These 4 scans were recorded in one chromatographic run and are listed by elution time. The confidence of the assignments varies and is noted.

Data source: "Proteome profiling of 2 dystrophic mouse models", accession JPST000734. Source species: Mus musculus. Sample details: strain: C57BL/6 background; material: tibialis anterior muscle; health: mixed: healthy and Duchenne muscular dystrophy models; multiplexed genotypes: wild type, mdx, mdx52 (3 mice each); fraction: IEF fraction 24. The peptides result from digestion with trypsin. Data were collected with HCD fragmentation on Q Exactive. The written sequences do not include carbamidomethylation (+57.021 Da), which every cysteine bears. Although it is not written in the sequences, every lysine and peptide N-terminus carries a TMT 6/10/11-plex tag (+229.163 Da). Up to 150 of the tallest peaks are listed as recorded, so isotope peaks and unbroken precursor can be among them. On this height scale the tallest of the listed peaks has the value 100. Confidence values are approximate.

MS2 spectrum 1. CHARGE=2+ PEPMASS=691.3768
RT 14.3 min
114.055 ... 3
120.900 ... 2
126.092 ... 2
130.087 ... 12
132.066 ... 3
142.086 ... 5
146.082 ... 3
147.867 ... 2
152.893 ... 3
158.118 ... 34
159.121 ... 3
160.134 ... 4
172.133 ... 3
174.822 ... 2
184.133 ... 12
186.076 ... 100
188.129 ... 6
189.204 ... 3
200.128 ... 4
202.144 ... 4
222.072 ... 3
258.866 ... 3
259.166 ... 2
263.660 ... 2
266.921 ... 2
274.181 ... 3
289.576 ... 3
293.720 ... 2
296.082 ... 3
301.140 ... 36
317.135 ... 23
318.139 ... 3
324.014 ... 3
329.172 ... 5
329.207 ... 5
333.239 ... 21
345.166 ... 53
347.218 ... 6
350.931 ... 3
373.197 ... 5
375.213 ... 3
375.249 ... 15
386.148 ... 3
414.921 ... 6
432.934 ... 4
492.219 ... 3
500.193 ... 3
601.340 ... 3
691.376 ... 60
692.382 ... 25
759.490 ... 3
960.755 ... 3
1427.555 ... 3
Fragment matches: nothing assigned
Putative peptide: unknown
Measured neutral mass: 1380.739 Da

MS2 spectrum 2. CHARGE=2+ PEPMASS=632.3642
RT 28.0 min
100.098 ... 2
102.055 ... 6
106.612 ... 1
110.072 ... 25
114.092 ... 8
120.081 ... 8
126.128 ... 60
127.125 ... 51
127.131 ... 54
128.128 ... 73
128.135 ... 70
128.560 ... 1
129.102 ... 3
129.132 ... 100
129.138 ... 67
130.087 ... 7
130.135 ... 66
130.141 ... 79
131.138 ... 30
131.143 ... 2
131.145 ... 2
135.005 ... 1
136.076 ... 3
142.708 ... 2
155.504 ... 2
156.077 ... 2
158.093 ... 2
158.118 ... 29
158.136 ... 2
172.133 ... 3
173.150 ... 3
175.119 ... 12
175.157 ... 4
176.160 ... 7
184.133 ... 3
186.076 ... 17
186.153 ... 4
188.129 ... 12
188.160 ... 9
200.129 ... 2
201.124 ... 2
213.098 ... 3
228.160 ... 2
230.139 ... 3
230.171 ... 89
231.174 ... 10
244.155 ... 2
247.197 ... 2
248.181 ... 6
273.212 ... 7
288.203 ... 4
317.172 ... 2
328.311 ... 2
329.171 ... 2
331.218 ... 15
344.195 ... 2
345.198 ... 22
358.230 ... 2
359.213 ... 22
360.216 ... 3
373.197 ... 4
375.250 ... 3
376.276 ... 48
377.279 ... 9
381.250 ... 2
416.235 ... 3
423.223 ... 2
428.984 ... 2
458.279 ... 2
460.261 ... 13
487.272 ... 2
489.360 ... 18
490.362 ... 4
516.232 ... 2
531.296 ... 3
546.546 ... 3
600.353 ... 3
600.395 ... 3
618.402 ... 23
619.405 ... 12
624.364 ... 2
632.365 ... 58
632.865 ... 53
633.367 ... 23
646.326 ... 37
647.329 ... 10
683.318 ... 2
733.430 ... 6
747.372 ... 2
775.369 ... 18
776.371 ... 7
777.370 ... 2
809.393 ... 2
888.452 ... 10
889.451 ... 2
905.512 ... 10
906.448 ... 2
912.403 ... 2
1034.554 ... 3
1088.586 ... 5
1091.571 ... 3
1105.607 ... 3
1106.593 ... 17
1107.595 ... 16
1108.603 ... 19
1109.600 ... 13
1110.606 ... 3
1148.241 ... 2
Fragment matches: y(1) = 376.28, y(2) = 489.36, y(3) = 618.40, y(4) = 733.43, y(6) = 905.51, b(1) = 359.21, b(2) = 460.26, b(3) = 531.30, b(4) = 646.33, b(5) = 775.37, b(6) = 888.45, y(3)-H2O = 600.40, a(1) = 331.22, a(5) = 747.37, p^2+ = 632.37, E immonium = 102.06, intact tag = 230.17, tag reporter = 126.13, tag reporter = 127.13, tag reporter = 127.13, tag reporter = 128.13, tag reporter = 128.14, tag reporter = 129.13, tag reporter = 129.14, tag reporter = 130.14, tag reporter = 130.14, tag reporter = 131.14, tag reporter = 131.14, tag reporter = 131.15, intact tag 13C = 231.17, b(1) 13C = 360.22, y(1) 13C = 377.28, y(2) 13C = 490.36, y(3) 13C = 619.41, p^2+ 13C = 632.87, p^2+ 13C2 = 633.37, b(4) 13C = 647.33, b(5) 13C = 776.37, b(5) 13C2 = 777.37, b(6) 13C = 889.45
Putative peptide: ETADELK [confident, 99%]
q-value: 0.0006
Measured neutral mass: 1262.714 Da
Order taken from the database: none

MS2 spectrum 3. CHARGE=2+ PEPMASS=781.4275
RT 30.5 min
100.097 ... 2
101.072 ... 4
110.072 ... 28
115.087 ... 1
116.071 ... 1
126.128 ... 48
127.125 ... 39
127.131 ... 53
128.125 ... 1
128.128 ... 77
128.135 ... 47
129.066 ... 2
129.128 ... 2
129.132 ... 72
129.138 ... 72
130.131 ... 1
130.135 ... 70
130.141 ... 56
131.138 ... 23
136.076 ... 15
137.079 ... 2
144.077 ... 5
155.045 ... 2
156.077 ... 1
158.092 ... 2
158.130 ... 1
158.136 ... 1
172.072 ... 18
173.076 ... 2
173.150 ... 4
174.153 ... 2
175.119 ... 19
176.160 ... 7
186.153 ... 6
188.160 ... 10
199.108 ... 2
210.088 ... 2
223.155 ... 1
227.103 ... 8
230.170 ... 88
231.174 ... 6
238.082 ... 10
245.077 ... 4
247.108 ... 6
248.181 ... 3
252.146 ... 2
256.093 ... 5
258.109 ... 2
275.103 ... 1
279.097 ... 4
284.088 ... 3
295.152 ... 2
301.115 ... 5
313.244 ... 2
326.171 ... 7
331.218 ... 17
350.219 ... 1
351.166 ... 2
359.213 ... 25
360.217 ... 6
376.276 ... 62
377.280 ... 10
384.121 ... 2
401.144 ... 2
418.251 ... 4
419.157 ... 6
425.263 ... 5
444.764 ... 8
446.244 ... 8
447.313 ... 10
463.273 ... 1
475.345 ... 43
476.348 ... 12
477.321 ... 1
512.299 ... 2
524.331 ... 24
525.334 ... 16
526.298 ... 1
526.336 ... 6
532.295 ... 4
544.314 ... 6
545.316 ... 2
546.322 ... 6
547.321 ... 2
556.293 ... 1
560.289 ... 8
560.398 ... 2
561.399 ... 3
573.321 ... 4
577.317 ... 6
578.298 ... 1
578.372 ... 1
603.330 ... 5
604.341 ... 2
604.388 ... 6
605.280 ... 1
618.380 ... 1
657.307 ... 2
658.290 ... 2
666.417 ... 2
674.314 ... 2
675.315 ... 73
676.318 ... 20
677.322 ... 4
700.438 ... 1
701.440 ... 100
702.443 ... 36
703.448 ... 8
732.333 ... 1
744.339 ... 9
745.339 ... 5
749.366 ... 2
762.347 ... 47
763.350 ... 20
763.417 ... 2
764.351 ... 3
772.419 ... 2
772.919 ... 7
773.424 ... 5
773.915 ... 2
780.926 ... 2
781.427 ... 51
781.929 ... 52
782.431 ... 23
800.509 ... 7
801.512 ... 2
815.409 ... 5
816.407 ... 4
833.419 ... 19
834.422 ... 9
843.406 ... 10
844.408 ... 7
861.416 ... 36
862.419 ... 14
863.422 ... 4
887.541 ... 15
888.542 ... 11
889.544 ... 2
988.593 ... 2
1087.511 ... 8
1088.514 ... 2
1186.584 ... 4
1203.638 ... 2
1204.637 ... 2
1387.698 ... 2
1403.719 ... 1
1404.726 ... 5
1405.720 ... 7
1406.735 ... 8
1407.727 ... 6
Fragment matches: y(1) = 376.28, y(2) = 475.35, y(3) = 604.39, y(4) = 701.44, y(5) = 800.51, y(6) = 887.54, y(9) = 1203.64, b(1) = 359.21, b(2) = 446.24, b(3) = 560.29, b(4) = 675.32, b(5) = 762.35, b(6) = 861.42, b(8) = 1087.51, b(9) = 1186.58, b(4)-H2O = 657.31, b(4)-NH3 = 658.29, b(5)-H2O = 744.34, b(6)-H2O = 843.41, a(1) = 331.22, a(2) = 418.25, a(3) = 532.30, a(6) = 833.42, p-H2O^2+ = 772.42, p-NH3^2+ = 772.92, p^2+ = 781.43, int. PE-CO = 199.11, int. PE = 227.10, int. VPE = 326.17, intact tag = 230.17, tag reporter = 126.13, tag reporter = 127.13, tag reporter = 127.13, tag reporter = 128.13, tag reporter = 128.13, tag reporter = 128.14, tag reporter = 129.13, tag reporter = 129.13, tag reporter = 129.14, tag reporter = 130.13, tag reporter = 130.14, tag reporter = 130.14, tag reporter = 131.14, intact tag 13C = 231.17, b(1) 13C = 360.22, y(1) 13C = 377.28, y(2) 13C = 476.35, b(4) 13C = 676.32, b(4) 13C2 = 677.32, y(4) 13C = 702.44, y(4) 13C2 = 703.45, b(5)-H2O 13C = 745.34, b(5) 13C = 763.35, b(5) 13C2 = 764.35, p-NH3^2+ 13C = 773.42, p^2+ 13C = 781.93, p^2+ 13C2 = 782.43, y(5) 13C = 801.51, a(6) 13C = 834.42, b(6)-H2O 13C = 844.41, b(6) 13C = 862.42, b(6) 13C2 = 863.42, y(6) 13C = 888.54, y(6) 13C2 = 889.54, b(8) 13C = 1088.51, y(9) 13C = 1204.64
Putative peptide: ESNDSVPEVK [confident, 99%]
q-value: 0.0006
Measured neutral mass: 1560.840 Da
Order taken from the database: none

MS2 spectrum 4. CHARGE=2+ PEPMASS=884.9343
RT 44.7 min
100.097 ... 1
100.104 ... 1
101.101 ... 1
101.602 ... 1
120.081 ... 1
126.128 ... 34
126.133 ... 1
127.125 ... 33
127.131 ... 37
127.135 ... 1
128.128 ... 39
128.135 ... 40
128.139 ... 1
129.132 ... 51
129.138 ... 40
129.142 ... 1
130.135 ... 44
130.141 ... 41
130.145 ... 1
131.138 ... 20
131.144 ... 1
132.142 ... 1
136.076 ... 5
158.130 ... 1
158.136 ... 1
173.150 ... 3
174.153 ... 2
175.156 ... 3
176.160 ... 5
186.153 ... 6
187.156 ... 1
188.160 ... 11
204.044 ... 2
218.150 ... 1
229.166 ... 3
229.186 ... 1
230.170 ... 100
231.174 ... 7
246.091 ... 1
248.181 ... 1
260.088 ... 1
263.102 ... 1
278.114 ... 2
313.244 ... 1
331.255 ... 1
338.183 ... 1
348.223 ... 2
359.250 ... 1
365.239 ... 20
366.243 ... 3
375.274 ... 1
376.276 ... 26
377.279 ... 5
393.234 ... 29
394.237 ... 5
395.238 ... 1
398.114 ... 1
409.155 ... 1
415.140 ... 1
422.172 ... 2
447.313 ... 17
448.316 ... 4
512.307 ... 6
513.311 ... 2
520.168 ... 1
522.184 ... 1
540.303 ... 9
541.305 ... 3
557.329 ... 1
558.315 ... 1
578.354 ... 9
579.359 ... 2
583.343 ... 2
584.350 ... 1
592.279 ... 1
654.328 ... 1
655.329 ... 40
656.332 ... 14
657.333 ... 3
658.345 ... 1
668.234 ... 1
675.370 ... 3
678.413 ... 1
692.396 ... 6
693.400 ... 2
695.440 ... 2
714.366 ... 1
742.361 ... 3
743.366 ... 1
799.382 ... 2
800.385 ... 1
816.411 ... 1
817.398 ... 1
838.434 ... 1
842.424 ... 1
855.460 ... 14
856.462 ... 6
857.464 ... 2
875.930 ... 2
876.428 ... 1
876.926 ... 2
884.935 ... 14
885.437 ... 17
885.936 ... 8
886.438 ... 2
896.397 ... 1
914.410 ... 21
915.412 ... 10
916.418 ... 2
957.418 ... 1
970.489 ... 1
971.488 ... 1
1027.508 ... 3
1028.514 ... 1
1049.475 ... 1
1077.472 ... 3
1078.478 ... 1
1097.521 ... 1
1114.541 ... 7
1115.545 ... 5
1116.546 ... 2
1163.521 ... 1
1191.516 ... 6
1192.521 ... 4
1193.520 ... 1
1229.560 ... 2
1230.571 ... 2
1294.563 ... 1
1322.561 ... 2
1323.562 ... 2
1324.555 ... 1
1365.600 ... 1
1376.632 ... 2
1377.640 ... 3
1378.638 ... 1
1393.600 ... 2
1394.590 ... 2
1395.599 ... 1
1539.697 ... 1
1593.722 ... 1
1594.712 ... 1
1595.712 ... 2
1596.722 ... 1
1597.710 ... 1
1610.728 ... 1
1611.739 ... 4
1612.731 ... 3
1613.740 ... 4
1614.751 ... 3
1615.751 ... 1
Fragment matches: y(1) = 376.28, y(2) = 447.31, y(3) = 578.35, y(4) = 692.40, y(5) = 855.46, y(6) = 970.49, y(7) = 1027.51, y(8) = 1114.54, y(9) = 1229.56, y(10) = 1376.63, b(1) = 393.23, b(2) = 540.30, b(3) = 655.33, b(4) = 742.36, b(5) = 799.38, b(6) = 914.41, b(7) = 1077.47, b(8) = 1191.52, b(9) = 1322.56, b(10) = 1393.60, y(1)-NH3 = 359.25, y(4)-NH3 = 675.37, y(5)-NH3 = 838.43, y(8)-NH3 = 1097.52, b(6)-H2O = 896.40, a(1) = 365.24, a(2) = 512.31, a(4) = 714.37, a(7) = 1049.48, a(8) = 1163.52, a(9) = 1294.56, a(10) = 1365.60, p-H2O^2+ = 875.93, p^2+ = 884.94, int. NM = 246.09, int. DSG = 260.09, int. FD = 263.10, int. YN = 278.11, int. YNM = 409.16, F immonium = 120.08, Y immonium = 136.08, intact tag = 230.17, tag reporter = 126.13, tag reporter = 126.13, tag reporter = 127.13, tag reporter = 127.13, tag reporter = 127.14, tag reporter = 128.13, tag reporter = 128.14, tag reporter = 128.14, tag reporter = 129.13, tag reporter = 129.14, tag reporter = 129.14, tag reporter = 130.14, tag reporter = 130.14, tag reporter = 130.15, tag reporter = 131.14, tag reporter = 131.14, tag reporter 13C = 132.14, intact tag 13C = 231.17, a(1) 13C = 366.24, y(1) 13C = 377.28, b(1) 13C = 394.24, b(1) 13C2 = 395.24, y(2) 13C = 448.32, a(2) 13C = 513.31, b(2) 13C = 541.31, y(3) 13C = 579.36, b(3) 13C = 656.33, b(3) 13C2 = 657.33, y(4) 13C = 693.40, b(4) 13C = 743.37, b(5) 13C = 800.39, y(5) 13C = 856.46, y(5) 13C2 = 857.46, p-H2O^2+ 13C = 876.43, p-H2O^2+ 13C2 = 876.93, p^2+ 13C = 885.44, p^2+ 13C2 = 885.94, p^2+ 13C3 = 886.44, b(6) 13C = 915.41, b(6) 13C2 = 916.42, y(6) 13C = 971.49, y(7) 13C = 1028.51, b(7) 13C = 1078.48, y(8) 13C = 1115.55, y(8) 13C2 = 1116.55, b(8) 13C = 1192.52, b(8) 13C2 = 1193.52, y(9) 13C = 1230.57, b(9) 13C = 1323.56, b(9) 13C2 = 1324.56, y(10) 13C = 1377.64, y(10) 13C2 = 1378.64
Putative peptide: YFDSGDYNMAK [confident, 99%]
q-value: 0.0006
Measured neutral mass: 1767.854 Da
Order taken from the database: none